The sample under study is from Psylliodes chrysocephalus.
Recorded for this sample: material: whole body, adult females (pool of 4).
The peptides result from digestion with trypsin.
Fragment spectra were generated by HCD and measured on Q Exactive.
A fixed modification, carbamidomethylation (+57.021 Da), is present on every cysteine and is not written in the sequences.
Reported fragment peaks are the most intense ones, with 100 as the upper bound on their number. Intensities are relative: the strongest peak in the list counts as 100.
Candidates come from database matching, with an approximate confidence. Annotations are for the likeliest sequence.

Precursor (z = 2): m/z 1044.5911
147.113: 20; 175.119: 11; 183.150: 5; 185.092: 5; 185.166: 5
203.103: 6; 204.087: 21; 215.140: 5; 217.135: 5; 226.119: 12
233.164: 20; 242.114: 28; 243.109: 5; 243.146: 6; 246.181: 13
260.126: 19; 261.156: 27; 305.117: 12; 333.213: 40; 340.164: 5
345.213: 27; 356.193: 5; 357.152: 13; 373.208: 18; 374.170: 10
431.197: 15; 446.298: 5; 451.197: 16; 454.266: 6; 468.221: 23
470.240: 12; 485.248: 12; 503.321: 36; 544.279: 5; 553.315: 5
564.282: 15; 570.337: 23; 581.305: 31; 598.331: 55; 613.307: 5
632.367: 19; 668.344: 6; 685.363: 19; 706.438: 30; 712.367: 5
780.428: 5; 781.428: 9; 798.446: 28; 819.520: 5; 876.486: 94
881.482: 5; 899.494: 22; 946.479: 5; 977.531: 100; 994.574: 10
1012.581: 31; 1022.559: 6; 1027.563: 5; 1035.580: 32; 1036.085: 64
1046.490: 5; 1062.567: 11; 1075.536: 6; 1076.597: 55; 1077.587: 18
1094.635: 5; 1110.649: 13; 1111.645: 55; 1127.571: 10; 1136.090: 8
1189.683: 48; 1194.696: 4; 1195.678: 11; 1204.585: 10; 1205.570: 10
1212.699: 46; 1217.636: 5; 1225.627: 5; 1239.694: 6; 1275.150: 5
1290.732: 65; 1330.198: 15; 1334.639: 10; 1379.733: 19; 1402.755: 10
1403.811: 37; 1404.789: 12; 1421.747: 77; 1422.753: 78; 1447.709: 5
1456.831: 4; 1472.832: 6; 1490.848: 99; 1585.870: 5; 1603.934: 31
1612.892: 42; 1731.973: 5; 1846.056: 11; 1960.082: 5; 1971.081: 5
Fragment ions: 147.113 is y1+ +K, 246.181 is y2+ +V, 333.213 is y3+ +S, 446.298 is y4+ +L, 503.321 is y5+ +G, 632.367 is y6+ +E, 876.486 is y8+ +PF, 977.531 is y9+ +T, 1076.597 is y10+ +V, 1189.683 is y11+ +L, 1290.732 is y12+ +T, 1403.811 is y13+ +L, 1490.848 is y14+ +S, 1603.934 is y15+ +I, 1731.973 is y16+ +Q, 1960.082 is y18+ +NN, 243.146 is b2+ +KN, 485.248 is b4+ +NQ, 598.331 is b5+ +I, 685.363 is b6+ +S, 798.446 is b7+ +L, 899.494 is b8+ +T, 1012.581 is b9+ +L, 1111.645 is b10+ +V, 1212.699 is b11+ +T, 1456.831 is b13+ +PF, 1585.870 is b14+ +E, 1472.832 is y14-H2O+, 226.119 is b2-NH3+, 340.164 is b3-NH3+, 468.221 is b4-NH3+, 581.305 is b5-NH3+, 668.344 is b6-NH3+, 781.428 is b7-NH3+, 881.482 is b8-H2O+, 994.574 is b9-H2O+, 1194.696 is b11-H2O+, 1195.678 is b11-NH3+, 570.337 is a5+, 1035.580 is precursor-H2O++, 1036.085 is precursor-NH3++, 215.140 is LT internal, 243.109 is NQ internal, 356.193 is NQI internal, 357.152 is NNQ internal, 374.170 is PFE internal, 470.240 is NNQI internal, 544.279 is PFEGL internal
Putative IDs:
* KNNQISLTLVTPFEGLSVK, 0.99
Elemental formula: C94H158N24O29
Calculated monoisotopic mass: 2087.1627 Da
Share of listed intensity explained: 63%
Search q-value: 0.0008
From protein: Apolipophorin (PSYICH_LOCUS3168, A0A9P0CET2)
Organism: Psylliodes chrysocephalus
Precursor neutral mass: 2087.168 Da